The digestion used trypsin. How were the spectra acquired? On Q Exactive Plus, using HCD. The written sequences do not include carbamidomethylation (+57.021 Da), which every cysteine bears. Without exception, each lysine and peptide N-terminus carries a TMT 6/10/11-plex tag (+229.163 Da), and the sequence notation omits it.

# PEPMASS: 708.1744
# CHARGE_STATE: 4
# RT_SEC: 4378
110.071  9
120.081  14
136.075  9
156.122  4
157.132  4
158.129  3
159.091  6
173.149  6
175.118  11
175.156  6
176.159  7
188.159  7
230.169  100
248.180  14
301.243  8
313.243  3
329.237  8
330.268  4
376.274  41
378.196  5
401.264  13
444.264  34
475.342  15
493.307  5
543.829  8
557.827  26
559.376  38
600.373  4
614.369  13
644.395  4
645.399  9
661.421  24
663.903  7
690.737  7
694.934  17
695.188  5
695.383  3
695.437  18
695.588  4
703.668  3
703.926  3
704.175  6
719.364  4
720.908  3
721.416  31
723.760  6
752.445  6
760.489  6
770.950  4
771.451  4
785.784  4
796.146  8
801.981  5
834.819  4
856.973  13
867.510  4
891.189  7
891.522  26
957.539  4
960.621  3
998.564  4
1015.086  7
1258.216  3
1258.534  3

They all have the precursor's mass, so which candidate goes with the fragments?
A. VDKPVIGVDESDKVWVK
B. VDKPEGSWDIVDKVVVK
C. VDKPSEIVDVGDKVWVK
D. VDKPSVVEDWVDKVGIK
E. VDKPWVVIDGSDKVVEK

VDKPSEIVDVGDKVWVK, candidate C. Matched b and y ions by option: 14 for A, 8 for B, 24 for C, 9 for D and 6 for E.

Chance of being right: 99%
Marked peaks: whole tag at 230.169, y1 at 376.274, y5^2+ at 559.376, b2 at 444.264, b9^2+ at 721.416, b6^2+ at 557.827, y3 at 661.421, y8^2+ iso1 at 695.437, y8^2+ at 694.934, y2 at 475.342, b7^2+ at 614.369, b3^2+ at 401.264, b12^2+ at 856.973, y7^2+ at 645.399, b1 at 329.237, y15^3+ at 796.146, a1 at 301.243, b13^3+ at 690.737, y14^2+ at 1015.086, b8^2+ at 663.903, y4 at 760.489, imm. W at 159.091, b14^3+ at 723.760, y9^2+ at 752.445, b5^2+ at 493.307, y10^2+ at 801.981, b10^2+ iso1 at 771.451, b10^2+ at 770.950, b15^3+ at 785.784, y3-NH3 at 644.395, precursor-H2O^4+ at 703.668